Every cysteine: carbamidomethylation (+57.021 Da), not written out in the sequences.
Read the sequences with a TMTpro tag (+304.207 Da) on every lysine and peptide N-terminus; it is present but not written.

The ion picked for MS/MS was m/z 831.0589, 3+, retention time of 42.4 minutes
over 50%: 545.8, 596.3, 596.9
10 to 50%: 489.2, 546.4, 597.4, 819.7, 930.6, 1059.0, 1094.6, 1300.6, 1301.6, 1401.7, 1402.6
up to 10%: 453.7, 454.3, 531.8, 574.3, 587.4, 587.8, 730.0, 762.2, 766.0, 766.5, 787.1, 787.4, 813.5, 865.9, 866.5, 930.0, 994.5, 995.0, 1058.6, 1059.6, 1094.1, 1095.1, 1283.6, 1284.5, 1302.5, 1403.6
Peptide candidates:
1) RGESGDALTPNQEAQEQANGD, confident
Modified residues: only the fixed ones
Monoisotopic mass: 2490.1543 Da
Precursor error: +0.2 ppm
Bond coverage: 11 of 20
Source protein: YfhD family protein (KY5_2519, A0A291Q7S3)
Species: Streptomyces formicae
Annotation:
453.7	b6++
489.2	b7++
545.8	b8++
587.4	b9-H2O++
596.3	b9++
766.0	b12++
865.9	b14++
930.0	b15++
994.5	b16++
1058.6	b17++
1094.1	b18++
1283.6	y12-NH3
1284.5	y12-NH3 isotope
1300.6	y12
1401.7	y13
1402.6	b11
1403.6	b11 isotope

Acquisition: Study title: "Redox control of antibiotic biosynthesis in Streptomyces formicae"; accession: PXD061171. The sample originates from Streptomyces formicae. Sample conditions: material: whole-cell biomass; medium: SFM agar; time: 5 days growth. Cleavage enzyme: trypsin. Setup: Orbitrap Eclipse, CID. Low-resolution MS/MS; allow 0.5 m/z on fragment masses.